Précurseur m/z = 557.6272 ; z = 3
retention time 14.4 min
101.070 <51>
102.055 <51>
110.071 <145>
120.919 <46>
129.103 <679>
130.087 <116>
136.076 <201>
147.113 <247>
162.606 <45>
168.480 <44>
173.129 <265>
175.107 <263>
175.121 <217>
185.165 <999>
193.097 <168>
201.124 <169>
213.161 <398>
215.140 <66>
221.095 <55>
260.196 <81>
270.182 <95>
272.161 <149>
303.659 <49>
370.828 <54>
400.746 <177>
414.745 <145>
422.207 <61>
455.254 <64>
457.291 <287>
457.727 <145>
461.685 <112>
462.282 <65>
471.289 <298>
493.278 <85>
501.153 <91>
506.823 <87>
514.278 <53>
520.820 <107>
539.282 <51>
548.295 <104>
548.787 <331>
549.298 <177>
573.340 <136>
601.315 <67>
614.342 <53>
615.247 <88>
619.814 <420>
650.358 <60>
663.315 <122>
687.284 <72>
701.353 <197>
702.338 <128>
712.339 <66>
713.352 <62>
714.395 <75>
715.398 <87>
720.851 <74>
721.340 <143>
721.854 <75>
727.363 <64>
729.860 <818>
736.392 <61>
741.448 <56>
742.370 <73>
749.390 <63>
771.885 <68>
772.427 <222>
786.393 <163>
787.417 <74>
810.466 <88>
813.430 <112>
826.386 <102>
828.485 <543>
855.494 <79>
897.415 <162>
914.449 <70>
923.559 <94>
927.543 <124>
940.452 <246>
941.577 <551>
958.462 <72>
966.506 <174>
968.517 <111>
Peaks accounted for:
  147.11 y1
  260.20 y2
  573.34 y5
  772.43 y7
  455.25 y8²⁺
  966.51 y9
  619.81 y12²⁺
  701.35 y13²⁺
  729.86 y14²⁺
  786.39 y15²⁺
  213.16 b2
  270.18 b3
  129.10 y1-H2O
  130.09 y1-NH3
  539.28 y10-NH3²⁺
  720.85 y14-H2O²⁺
  721.34 y14-NH3²⁺
  185.17 a2
  101.07 Q immonium
  110.07 H immonium
  136.08 Y immonium
Likeliest peptide: VLGYGSQGHAQAQNLK
Match confidence: 0.80
Other possibilities: VIGYGSQGHAQAQNLK 0.20
These differ only by I and L, which have the same mass.

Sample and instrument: In terms of species, the sample is from Desulfofundulus sp. TPOSR. Sample conditions: strain: TPOSR (DSM 110707); genome: GCF_011393055.1; material: cells; treatment: lactate (20 mM) as electron donor; time: mid-exponential phase. Peptides were generated by digestion with trypsin. Instrument: Orbitrap Exploris 480; fragmentation: HCD.